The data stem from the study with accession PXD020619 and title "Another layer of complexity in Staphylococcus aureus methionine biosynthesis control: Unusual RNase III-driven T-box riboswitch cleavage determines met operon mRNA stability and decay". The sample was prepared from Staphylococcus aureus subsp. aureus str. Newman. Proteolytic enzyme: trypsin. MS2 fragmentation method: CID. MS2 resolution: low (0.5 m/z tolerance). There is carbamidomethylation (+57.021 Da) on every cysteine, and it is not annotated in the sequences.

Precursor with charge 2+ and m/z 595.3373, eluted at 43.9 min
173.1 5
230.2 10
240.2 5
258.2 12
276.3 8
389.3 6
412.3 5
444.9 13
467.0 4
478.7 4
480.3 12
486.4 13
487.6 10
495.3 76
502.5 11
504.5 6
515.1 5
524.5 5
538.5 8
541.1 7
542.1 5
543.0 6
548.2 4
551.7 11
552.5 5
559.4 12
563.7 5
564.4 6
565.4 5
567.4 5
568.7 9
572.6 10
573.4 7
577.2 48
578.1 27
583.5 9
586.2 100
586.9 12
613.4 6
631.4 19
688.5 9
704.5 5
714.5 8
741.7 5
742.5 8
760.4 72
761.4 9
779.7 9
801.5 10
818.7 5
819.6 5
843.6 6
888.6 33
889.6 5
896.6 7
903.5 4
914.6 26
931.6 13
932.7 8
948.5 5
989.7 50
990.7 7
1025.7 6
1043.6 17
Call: SLTKEELIEK
Match confidence: 99%
Molecular formula: C52H92N12O19; Error: -0.1 ppm; Matched intensity: 63%; Bond coverage: 8 of 9; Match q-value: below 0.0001; From protein: mevalonate kinase (mvaK1, A0A0H3KEQ1); Protein's organism: Staphylococcus aureus; Neutral mass: 1188.660 Da
Interpreted peaks: 276.3 y2, 389.3 y3, 502.5 y4, 631.4 y5, 760.4 y6, 888.6 y7, 444.9 y7++, 989.7 y8, 495.3 y8++, 559.4 b5, 688.5 b6, 801.5 b7, 914.6 b8, 1043.6 b9, 258.2 y2-H2O, 613.4 y5-H2O, 742.5 y6-H2O, 486.4 y8-H2O++, 412.3 b4-H2O, 896.6 b8-H2O, 1025.7 b9-H2O, 173.1 a2, 586.2 precursor-H2O++, 761.4 y6 13C, 889.6 y7 13C, 990.7 y8 13C